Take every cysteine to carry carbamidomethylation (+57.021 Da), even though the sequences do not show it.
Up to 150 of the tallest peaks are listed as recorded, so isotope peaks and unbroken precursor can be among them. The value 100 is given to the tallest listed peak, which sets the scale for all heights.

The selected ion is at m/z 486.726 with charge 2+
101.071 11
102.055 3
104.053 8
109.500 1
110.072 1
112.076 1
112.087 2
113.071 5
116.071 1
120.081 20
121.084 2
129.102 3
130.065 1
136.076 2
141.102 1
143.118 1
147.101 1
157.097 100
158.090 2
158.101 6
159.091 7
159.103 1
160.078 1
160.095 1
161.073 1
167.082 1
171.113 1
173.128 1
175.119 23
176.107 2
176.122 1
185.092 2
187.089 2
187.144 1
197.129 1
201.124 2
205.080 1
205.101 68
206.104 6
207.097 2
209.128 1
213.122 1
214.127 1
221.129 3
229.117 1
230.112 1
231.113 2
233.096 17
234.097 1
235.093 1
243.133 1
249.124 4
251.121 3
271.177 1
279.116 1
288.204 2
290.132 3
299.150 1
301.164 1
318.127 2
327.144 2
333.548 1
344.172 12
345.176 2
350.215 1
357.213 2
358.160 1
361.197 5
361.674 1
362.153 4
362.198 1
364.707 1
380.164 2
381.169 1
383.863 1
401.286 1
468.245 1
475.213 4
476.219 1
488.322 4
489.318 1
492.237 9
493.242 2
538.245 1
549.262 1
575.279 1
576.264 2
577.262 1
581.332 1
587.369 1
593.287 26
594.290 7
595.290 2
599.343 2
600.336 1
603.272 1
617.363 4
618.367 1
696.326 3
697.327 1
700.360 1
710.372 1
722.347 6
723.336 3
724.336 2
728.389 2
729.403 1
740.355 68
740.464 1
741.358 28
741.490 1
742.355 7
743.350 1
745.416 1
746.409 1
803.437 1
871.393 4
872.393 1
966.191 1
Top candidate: TMFTMWR
Estimated confidence: 0.99
Alternatives: none
Molecular formula: C44H65N11O10S2
Bond coverage: 6 of 6
Observed mass: 971.437 Da
Residues whose order the peaks leave open: none
Interpreted peaks: 175.119 (y1); 361.197 (y2); 492.237 (y3); 593.287 (y4); 740.355 (y5); 871.393 (y6); 233.096 (b2); 380.164 (b3); 158.090 (y1-NH3); 344.172 (y2-NH3); 475.213 (y3-NH3); 575.279 (y4-H2O); 576.264 (y4-NH3); 722.347 (y5-H2O); 723.336 (y5-NH3); 361.674 (y5-H2O 2+); 362.153 (b3-H2O); 205.101 (a2); 221.129 (internal-FT-CO); 231.113 (internal-FT-H2O); 249.124 (internal-FT); 251.121 (internal-MF-CO); 279.116 (internal-MF); 290.132 (internal-MW-CO); 318.127 (internal-MW); 104.053 (immonium M); 112.087 (immonium R-NH3); 120.081 (immonium F); 159.091 (immonium W); 121.084 (immonium F 13C); 160.095 (immonium W 13C); 176.122 (y1 13C); 206.104 (a2 13C); 234.097 (b2 13C); 345.176 (y2-NH3 13C); 362.198 (y2 13C); 381.169 (b3 13C); 476.219 (y3-NH3 13C); 493.242 (y3 13C); 577.262 (y4-NH3 13C); 594.290 (y4 13C); 595.290 (y4 13C2); 724.336 (y5-NH3 13C); 741.358 (y5 13C); 742.355 (y5 13C2); 872.393 (y6 13C)
Likely interfering peptide: LKDLELQESLIR, 3+, precursor 486.28. Ions: 288.204 (y2); 357.213 (b3); 401.286 (y3); 488.322 (y4); 599.343 (b5); 617.363 (y5); 745.416 (y6)

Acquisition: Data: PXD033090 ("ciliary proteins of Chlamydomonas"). Species of origin: Chlamydomonas reinhardtii. Protease used: trypsin. For these measurements the instrument was Q Exactive HF and fragmentation was done by HCD.